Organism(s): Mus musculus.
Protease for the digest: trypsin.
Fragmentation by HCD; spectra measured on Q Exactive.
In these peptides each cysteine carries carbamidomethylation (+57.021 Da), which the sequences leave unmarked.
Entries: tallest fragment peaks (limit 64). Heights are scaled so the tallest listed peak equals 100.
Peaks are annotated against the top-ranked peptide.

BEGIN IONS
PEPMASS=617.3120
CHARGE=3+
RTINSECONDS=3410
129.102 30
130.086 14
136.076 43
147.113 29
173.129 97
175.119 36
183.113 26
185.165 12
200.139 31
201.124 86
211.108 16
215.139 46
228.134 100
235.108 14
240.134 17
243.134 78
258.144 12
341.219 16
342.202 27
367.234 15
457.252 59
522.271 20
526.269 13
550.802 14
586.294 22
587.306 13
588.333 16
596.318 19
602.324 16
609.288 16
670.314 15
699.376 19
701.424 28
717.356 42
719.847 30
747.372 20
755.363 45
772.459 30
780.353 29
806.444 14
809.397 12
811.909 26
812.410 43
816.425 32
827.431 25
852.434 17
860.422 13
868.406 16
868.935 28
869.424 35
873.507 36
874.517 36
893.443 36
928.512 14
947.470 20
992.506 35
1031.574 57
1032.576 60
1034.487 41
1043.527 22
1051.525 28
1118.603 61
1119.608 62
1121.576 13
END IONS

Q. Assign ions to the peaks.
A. 175.12 [y1 +R], 457.25 [y4 +PAN], 586.29 [y5 +E], 699.38 [y6 +I], 827.43 [y7 +Q], 1051.53 [y9 +SH], 526.27 [y9²⁺], 719.85 [y12²⁺ +NCI], 755.36 [y13²⁺ +A], 811.91 [y14²⁺ +L], 868.94 [y15²⁺ +N], 228.13 [b2 +IN], 341.22 [b3 +L], 947.47 [y8-NH3], 1034.49 [y9-NH3], 860.42 [y15-NH3²⁺], 211.11 [b2-NH3], 869.42 [b8-NH3], 200.14 [a2], 812.41 [y14²⁺ 13C]

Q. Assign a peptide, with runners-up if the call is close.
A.
1) INLANCISHQIEPANR | 90%
Another precursor seems to contribute: IEVIEIM[+15.9949]TDR [z=2] - 243.13 [b2], 342.20 [b3], 780.35 [y6], 893.44 [y7], 992.51 [y8]